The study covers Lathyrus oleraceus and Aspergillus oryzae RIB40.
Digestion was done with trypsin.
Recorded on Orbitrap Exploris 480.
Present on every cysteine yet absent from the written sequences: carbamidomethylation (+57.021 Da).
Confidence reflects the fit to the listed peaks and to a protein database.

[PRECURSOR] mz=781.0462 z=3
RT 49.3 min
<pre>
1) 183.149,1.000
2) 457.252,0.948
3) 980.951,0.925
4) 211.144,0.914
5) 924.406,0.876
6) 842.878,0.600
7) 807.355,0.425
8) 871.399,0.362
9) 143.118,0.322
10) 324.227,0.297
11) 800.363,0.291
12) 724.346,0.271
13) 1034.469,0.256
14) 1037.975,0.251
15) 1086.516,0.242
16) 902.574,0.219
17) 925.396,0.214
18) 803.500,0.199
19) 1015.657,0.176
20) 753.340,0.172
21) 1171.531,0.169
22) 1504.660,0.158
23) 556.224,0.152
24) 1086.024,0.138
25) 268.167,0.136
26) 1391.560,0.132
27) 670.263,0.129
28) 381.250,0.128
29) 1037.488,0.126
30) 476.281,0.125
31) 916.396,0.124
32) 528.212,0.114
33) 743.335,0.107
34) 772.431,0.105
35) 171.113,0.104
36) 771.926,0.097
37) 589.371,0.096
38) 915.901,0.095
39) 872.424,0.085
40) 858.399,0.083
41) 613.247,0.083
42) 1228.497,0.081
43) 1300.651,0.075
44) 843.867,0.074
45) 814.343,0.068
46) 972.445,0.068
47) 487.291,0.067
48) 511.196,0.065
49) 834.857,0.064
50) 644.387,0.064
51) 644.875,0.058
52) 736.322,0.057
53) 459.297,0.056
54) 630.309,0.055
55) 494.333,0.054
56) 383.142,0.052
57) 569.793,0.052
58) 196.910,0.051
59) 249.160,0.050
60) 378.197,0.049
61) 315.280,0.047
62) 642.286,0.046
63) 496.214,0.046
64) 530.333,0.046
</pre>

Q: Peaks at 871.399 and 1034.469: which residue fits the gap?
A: The spacing of 163.070 matches tyrosine (Y), whose residue mass is 163.063.

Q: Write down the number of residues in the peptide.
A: Number of residues: 22.

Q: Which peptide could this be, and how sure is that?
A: GIPIIYAGQEQHYAGGNDPANR
Estimated confidence: high

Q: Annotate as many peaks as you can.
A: a2 (143.12), b2 (171.11), internal IP-CO (183.15), internal IP (211.14), b3 (268.17), internal IPI (324.23), b4 (381.25), y4 (457.25), internal PIIY (487.29), b5 (494.33), y20 3+ (724.35), y7 (743.34), y8 (800.36), y15 2+ (807.36), y16 2+ (842.88), y9 (871.40), y17-NH3 2+ (915.90), y17-NH3 2+ M+1 (916.40), y17 2+ (924.41), y18-NH3 2+ (972.45), y18 2+ (980.95), y10 (1034.47), y19 2+ (1037.49), y20 2+ (1086.02), y11 (1171.53)